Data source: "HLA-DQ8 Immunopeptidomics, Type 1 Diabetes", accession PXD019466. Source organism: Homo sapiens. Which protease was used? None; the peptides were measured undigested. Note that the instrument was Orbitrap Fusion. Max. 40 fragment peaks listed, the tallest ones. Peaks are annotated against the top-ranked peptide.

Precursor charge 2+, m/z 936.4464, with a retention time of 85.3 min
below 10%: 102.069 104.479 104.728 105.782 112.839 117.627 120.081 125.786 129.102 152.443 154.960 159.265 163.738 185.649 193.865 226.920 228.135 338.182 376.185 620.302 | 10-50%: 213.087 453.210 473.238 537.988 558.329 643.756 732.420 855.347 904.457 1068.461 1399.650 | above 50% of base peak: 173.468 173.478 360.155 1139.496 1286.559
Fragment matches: y_11+ at 1286.559; y_10+ at 1139.496; internal PDF at 360.155; y_9+ at 1068.461; y_7+ at 855.347; b_4+ at 473.238; y_12+ at 1399.650; y_3+ at 453.210; internal PD at 213.087; y_2+ at 338.182; internal DFI at 376.185; imm F at 120.081
Hits: {"IPDFIFANVSEADDRY": "probable"}
Modifications: none; Formula: C85H122N20O28; Calculated mass: 1870.8737 Da; Error: +2.4 ppm; Share of listed intensity explained: 58%; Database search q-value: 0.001; Residues whose order the peaks leave open: I1-F4, N8-V9, S10-D13, R15-Y16